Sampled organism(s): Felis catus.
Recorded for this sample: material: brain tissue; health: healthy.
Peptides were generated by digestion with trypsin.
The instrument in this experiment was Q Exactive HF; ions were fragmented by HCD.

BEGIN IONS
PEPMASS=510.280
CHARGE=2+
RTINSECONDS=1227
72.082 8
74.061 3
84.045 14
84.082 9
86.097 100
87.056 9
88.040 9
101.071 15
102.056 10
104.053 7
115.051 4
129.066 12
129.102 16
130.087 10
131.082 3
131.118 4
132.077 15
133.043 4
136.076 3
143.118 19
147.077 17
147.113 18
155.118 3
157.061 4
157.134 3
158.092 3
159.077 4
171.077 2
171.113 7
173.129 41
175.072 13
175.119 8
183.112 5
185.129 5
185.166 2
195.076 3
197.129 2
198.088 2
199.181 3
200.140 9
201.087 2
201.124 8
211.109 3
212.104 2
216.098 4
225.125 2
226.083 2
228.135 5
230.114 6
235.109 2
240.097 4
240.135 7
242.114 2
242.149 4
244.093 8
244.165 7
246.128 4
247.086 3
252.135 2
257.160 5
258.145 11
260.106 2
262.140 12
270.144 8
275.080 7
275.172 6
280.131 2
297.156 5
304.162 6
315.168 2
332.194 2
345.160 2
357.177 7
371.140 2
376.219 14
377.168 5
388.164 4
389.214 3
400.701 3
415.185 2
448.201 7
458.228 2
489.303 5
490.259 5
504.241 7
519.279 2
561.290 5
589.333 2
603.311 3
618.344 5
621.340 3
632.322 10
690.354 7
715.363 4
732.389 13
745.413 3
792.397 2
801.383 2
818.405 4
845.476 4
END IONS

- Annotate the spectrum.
  m/z 147.11: y1 +K
m/z 275.17: y2 +Q
m/z 376.22: y3 +T
m/z 489.30: y4 +L
m/z 618.34: y5 +E
m/z 732.39: y6 +N
m/z 845.48: y7 +L
m/z 175.07: b2 +SS
m/z 129.10: y1-18
m/z 130.09: y1-17
m/z 257.16: y2-18
m/z 258.15: y2-17
m/z 715.36: y6-17
m/z 157.06: b2-18
m/z 270.14: b3-18
m/z 147.08: a2
m/z 297.16: int. SLN-18
m/z 315.17: int. SLN
m/z 357.18: int. LNE
m/z 458.23: int. NELT
m/z 74.06: immonium T
m/z 84.05: immonium E-18
m/z 84.08: immonium K-17
m/z 86.10: immonium L/I
m/z 87.06: immonium N
m/z 101.07: immonium Q
m/z 102.06: immonium E

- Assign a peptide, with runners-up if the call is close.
  #1 SSLNELTQK (probable)